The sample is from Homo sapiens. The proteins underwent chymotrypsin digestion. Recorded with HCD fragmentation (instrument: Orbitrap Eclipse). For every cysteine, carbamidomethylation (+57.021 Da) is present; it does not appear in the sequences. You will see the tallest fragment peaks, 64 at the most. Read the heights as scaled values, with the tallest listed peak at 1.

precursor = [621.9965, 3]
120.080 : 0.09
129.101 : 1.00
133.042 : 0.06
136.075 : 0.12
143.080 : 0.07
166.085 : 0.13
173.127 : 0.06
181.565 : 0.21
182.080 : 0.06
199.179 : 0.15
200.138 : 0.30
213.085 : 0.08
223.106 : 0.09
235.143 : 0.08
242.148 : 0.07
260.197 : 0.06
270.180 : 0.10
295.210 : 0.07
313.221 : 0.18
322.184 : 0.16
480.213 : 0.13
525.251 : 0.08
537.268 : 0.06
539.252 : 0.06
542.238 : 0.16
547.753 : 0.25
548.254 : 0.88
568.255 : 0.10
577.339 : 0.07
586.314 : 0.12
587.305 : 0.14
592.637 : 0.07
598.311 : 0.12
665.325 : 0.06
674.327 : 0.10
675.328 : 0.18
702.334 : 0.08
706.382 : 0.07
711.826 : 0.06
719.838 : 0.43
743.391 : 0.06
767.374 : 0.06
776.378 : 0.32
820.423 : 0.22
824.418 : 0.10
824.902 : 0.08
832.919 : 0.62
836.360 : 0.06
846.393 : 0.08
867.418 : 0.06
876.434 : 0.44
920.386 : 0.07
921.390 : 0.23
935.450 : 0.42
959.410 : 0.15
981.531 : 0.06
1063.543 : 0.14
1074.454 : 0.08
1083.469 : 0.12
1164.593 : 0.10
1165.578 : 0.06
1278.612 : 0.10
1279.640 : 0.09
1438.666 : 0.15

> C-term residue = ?
Phenylalanine, symbol F.

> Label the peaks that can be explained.
166.085 is y1; 223.106 is y2; 577.339 is y5; 706.382 is y6; 820.423 is y7; 935.450 is y8; 1063.543 is y9; 1164.593 is y10; 1438.666 is y12; 719.838 is y12++; 776.378 is y13++; 832.919 is y14++; 598.311 is y15+++; 200.138 is b2; 313.221 is b3; 767.374 is y13-H2O++; 295.210 is b3-H2O; 120.080 is immonium F; 133.042 is immonium C(cam)

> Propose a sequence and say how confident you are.
AKIICNTKDNERVVGF, probability 99%